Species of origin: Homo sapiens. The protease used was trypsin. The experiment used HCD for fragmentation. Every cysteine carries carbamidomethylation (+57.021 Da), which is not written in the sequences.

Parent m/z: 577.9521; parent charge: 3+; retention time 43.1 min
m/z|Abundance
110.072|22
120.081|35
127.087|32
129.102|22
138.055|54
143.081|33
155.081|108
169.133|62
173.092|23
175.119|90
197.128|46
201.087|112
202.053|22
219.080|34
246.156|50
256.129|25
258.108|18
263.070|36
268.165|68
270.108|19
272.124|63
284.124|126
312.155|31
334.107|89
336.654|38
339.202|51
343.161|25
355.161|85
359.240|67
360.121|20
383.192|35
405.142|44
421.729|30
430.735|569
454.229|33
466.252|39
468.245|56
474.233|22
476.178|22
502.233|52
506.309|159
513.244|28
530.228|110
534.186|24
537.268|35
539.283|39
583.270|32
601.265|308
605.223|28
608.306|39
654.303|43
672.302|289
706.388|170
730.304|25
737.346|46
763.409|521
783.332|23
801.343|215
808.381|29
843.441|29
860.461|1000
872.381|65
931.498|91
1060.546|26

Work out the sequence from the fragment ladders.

A precursor at m/z 577.9521 with charge 3+ means a neutral mass of 1730.834 Da.

With water plus a proton (19.018) as the starting point, the y ladder from the C-terminus reads:
y1 175.119: +156.101 = R
y2 246.156: +71.037 = A
y3 359.240: +113.084 = L/I
y4 506.309: +147.069 = F
y6 706.388: +200.079 = maybe A + E; order not shown
y7 763.409: +57.021 = G
y8 860.461: +97.052 = P
y9 931.498: +71.037 = A
y10 1060.546: +129.048 = E
Going from the last y ion to the whole peptide (MH+): 671.30 = an open gap

b ions: N-terminus first, starting mass one proton (1.007):
b2 219.080: +218.073 = maybe A + M(+15.99), or M + S; order not shown
b3 334.107: +115.027 = D
b5 530.228: +196.121 = maybe P + V; order not shown
b6 601.265: +71.037 = A
b7 672.302: +71.037 = A
b8 801.343: +129.041 = E
b9 872.381: +71.038 = A

The steps fix <gap 218.073>D<gap 196.121>AAEAPG<gap 200.079>FLAR, where a mass stands for residues that they leave open. Read L as L or I.

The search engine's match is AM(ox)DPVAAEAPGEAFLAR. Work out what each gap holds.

The gap of 218.073 is AM(ox), calculated 218.073.
The gap of 196.121 is PV, calculated 196.121.
The gap of 200.079 is EA, calculated 200.080.
Peptide mass: 1730.830 Da (calculated).

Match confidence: confident, 99%
Ion assignments: 120.081 -> immonium F | 143.081 -> AA internal | 155.081 -> b2-CH4SO+ | 169.133 -> PV-CO internal | 173.092 -> AE-CO internal | 175.119 -> y1+ | 197.128 -> PV internal | 201.087 -> AE internal | 219.080 -> b2+ | 246.156 -> y2+ | 258.108 -> GEA internal | 263.070 -> M(ox)D internal | 268.165 -> PVA internal | 270.108 -> b3-CH4SO+ | 272.124 -> AAE internal | 284.124 -> PGE internal | 312.155 -> DPV internal | 334.107 -> b3+ | 339.202 -> PVAA internal | 343.161 -> AAEA internal | 355.161 -> EAPG internal | 359.240 -> y3+ | 360.121 -> M(ox)DP internal | 383.192 -> DPVA internal | 421.729 -> y8-H2O++ | 430.735 -> y8++ | 466.252 -> y9++ | 468.245 -> PVAAE internal | 502.233 -> a5+ | 506.309 -> y4+ | 530.228 -> b5+ | 537.268 -> b6-CH4SO+ | 539.283 -> PVAAEA internal | 601.265 -> b6+ | 608.306 -> b7-CH4SO+ | 672.302 -> b7+ | 706.388 -> y6+ | 737.346 -> b8-CH4SO+ | 763.409 -> y7+ | 783.332 -> b8-H2O+ | 801.343 -> b8+ | 808.381 -> b9-CH4SO+ | 843.441 -> y8-NH3+ | 860.461 -> y8+ | 872.381 -> b9+ | 931.498 -> y9+ | 1060.546 -> y10+